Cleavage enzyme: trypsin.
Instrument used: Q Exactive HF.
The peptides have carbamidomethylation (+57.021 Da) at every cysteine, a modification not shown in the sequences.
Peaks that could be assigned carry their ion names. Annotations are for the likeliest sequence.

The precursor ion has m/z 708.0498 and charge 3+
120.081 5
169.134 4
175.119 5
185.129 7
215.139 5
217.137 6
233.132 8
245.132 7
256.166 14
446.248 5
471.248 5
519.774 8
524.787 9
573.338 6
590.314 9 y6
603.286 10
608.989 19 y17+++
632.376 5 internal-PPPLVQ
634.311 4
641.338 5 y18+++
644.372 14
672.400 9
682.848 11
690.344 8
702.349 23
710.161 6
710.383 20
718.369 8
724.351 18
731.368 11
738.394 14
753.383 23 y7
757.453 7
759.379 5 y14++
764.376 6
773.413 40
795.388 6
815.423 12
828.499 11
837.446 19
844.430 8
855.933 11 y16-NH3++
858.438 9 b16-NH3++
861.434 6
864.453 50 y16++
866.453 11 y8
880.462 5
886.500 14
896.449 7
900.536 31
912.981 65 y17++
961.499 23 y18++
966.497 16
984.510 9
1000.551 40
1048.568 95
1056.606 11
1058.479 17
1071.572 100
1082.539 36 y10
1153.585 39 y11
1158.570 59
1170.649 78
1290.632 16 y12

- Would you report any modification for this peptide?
  No.

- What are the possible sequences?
  LSPPPLVQHADTLYEAATAK
Probability correct: 99%